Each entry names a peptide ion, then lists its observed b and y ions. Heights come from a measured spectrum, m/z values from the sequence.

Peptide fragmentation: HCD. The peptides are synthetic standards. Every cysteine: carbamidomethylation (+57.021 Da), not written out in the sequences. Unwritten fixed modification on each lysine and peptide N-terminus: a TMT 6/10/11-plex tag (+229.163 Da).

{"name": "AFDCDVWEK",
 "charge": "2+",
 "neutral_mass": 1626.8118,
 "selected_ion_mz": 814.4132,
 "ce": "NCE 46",
 "masses": [301.207, 376.276, 448.276, 505.318, 563.303, 691.398, 723.333, 790.466, 838.360, 937.429],
 "heights": [94, 48, 27, 25, 75, 16, 11, 6, 100, 6],
 "label": ["b1", "y1", "b2", "y2", "b3", "y3", "b4", "y4", "b5", "b6"]}

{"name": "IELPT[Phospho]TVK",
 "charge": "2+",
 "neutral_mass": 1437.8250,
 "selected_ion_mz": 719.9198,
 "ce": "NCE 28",
 "masses": [343.254, 376.276, 472.297, 475.344, 576.392, 585.381, 682.434, 854.459, 967.543, 1063.564],
 "heights": [46, 51, 66, 16, 45, 100, 4, 20, 6, 5],
 "label": ["b1", "y1", "b2", "y2", "y3", "b3", "b4", "y5", "y6", "b7"]}

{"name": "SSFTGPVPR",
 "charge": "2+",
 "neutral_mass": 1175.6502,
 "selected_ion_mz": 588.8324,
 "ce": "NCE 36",
 "masses": [175.119, 272.172, 317.202, 404.234, 468.293, 525.314, 551.303, 626.362, 652.350, 709.372, 773.430, 806.425, 860.462, 905.493],
 "heights": [18, 25, 12, 14, 7, 14, 18, 10, 20, 100, 8, 13, 20, 33],
 "label": ["y1", "y2", "b1", "b2", "y4", "y5", "b3", "y6", "b4", "b5", "y7", "b6", "y8", "b7"]}